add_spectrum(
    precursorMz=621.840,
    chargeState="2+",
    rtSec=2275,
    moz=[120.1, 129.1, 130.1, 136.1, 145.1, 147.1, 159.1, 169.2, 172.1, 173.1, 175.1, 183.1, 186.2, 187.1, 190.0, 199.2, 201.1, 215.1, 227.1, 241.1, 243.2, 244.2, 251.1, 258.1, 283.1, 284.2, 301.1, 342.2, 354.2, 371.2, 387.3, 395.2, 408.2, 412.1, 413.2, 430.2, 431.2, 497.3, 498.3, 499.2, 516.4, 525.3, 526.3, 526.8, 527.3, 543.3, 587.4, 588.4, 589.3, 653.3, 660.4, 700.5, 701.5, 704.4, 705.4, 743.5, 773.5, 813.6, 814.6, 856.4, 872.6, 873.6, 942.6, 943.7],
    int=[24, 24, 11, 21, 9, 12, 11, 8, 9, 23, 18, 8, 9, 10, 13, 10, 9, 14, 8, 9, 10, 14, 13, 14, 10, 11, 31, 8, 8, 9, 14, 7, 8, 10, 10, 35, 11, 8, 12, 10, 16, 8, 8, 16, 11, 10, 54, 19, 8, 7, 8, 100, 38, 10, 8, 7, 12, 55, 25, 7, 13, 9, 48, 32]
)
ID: DGQEILAEIVR 0.99
Modifications: none
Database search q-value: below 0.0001
Source protein: Creatininase (Nmar_0222, A9A2Z0)
Protein positions: 215-225
Organism: Nitrosopumilus maritimus
Precursor neutral mass: 1241.665 Da
Residues whose order the peaks leave open: D1-G2, I9-V10
Peaks accounted for:
ion	m/z
a2+	145.1
b2+	173.1
y1+	175.1
b3-H2O+	283.1
b3-NH3+	284.2
b3+	301.1
y3+	387.3
b4-H2O+	412.1
b4-NH3+	413.2
b4+	430.2
b4+ M+1	431.2
y4+	516.4
b5-H2O+	525.3
b5-NH3+	526.3
b5+	543.3
y5+	587.4
y5+ M+1	588.4
y6+	700.5
y6+ M+1	701.5
y7+	813.6
y7+ M+1	814.6
b8+	856.4
y8+	942.6
y8+ M+1	943.7

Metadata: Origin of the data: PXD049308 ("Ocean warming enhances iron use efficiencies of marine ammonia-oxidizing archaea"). organism=Nitrosopumilus maritimus SCM1. The sample: strain: SCM1; material: whole cells; medium: trace metal clean medium with 1 mM ammonia. Proteins were digested with trypsin. Spectra were acquired on Orbitrap Fusion. MS2 resolution: low (0.5 m/z tolerance).